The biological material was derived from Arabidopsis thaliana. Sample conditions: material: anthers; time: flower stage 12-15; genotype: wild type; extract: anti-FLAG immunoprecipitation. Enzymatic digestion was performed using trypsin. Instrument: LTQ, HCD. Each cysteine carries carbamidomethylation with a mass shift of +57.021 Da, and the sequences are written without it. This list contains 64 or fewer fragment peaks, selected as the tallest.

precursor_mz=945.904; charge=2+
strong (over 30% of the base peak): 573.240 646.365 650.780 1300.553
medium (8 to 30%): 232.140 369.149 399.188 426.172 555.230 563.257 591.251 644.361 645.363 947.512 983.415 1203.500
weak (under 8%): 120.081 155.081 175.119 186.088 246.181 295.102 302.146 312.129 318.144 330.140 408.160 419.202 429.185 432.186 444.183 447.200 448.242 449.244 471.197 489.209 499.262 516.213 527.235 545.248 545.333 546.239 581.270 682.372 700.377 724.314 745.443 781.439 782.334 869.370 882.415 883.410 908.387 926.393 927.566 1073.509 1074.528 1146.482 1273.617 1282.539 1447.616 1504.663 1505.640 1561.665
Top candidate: GSGGAGGFPGYGGSGGSGYEGR (99%)
Modifications: none; Formula: C79H111N25O30; Calculated mass: 1889.7929 Da; Backbone bonds with an ion: 12 of 21; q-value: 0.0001; Neutral mass: 1889.793 Da
Peak assignments: 120.081 is imm. F, 155.081 is int. PG, 175.119 is y1, 186.088 is int. GGA, 232.140 is y2, 302.146 is a5, 312.129 is b5-H2O, 318.144 is int. PGY, 330.140 is b5, 369.149 is b6-H2O, 426.172 is b7-H2O, 432.186 is int. PGYGG, 444.183 is b7, 563.257 is y5-H2O, 573.240 is b8-H2O, 581.270 is y5, 591.251 is b8, 650.780 is y14++, 724.314 is y15++, 782.334 is y8, 869.370 is y9, 908.387 is b11, 926.393 is y10, 983.415 is y11, 1146.482 is y12, 1203.500 is y13, 1282.539 is y14-H2O, 1300.553 is y14, 1447.616 is y15, 1561.665 is y17